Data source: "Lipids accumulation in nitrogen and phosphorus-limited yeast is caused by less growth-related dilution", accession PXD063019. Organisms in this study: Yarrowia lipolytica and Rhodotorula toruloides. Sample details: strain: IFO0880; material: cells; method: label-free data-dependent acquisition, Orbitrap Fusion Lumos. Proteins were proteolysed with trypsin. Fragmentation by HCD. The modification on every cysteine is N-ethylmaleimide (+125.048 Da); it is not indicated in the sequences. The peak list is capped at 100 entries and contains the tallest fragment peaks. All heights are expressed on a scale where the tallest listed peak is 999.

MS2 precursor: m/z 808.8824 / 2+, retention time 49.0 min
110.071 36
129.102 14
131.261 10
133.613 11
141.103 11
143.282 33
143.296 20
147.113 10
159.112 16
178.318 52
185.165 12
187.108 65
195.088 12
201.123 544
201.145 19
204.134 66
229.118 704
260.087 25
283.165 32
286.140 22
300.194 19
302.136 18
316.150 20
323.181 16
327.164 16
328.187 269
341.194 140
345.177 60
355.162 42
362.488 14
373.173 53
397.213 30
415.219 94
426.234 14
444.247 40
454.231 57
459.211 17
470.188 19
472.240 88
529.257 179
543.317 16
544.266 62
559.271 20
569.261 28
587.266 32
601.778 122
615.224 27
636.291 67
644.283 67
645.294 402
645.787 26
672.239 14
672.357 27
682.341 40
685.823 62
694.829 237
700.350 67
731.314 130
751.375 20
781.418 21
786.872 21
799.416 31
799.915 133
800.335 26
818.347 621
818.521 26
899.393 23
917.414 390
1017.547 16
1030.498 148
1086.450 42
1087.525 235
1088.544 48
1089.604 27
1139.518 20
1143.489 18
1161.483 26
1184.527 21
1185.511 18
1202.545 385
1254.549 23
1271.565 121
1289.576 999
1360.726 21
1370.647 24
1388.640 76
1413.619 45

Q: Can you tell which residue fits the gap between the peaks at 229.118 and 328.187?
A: Taking the difference yields 99.069, in agreement with valine (V), residue mass 99.068.

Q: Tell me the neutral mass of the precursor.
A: 1615.750 Da, from (m/z − 1.00728) × 2.

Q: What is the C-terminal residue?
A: Lysine (K).

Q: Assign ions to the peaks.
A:
m/z 147.113: y1
m/z 204.134: y2
m/z 341.194: y3
m/z 472.240: y4
m/z 529.257: y5
m/z 644.283: y6
m/z 731.314: y7
m/z 818.347: y8
m/z 917.414: y9
m/z 459.211: y9^2
m/z 1030.498: y10
m/z 1087.525: y11
m/z 544.266: y11^2
m/z 1202.545: y12
m/z 601.778: y12^2
m/z 1289.576: y13
m/z 645.294: y13^2
m/z 1388.640: y14
m/z 694.829: y14^2
m/z 751.375: y15^2
m/z 229.118: b2
m/z 328.187: b3
m/z 415.219: b4
m/z 587.266: b6
m/z 700.350: b7
m/z 799.416: b8
m/z 1413.619: b14
m/z 129.102: y1-H2O
m/z 187.108: y2-NH3
m/z 323.181: y3-H2O
m/z 800.335: y8-H2O
m/z 899.393: y9-H2O
m/z 1184.527: y12-H2O
m/z 1185.511: y12-NH3
m/z 1271.565: y13-H2O
m/z 636.291: y13-H2O^2
m/z 1370.647: y14-H2O
m/z 685.823: y14-H2O^2
m/z 397.213: b4-H2O
m/z 569.261: b6-H2O
m/z 682.341: b7-H2O
m/z 781.418: b8-H2O
m/z 201.123: a2
m/z 300.194: a3
m/z 559.271: a6
m/z 672.357: a7
m/z 195.088: int HG
m/z 260.087: int SN(+0.98)G
m/z 286.140: int N(+0.98)GL
m/z 302.136: int VSN(+0.98)
m/z 373.173: int SN(+0.98)GL
m/z 110.071: immonium H

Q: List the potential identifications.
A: {"DLVSN(+0.98)GLVSSDGMHGK": "confident, 99%"}

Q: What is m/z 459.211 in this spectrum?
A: You are looking at y9^2 at m/z 459.211, which corresponds to the last 9 residues (VSSDGMHGK), charge 2+.

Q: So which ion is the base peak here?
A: The signal at m/z 1289.576 is annotated y13: the last 13 residues (SNGLVSSDGMHGK), charge 1+.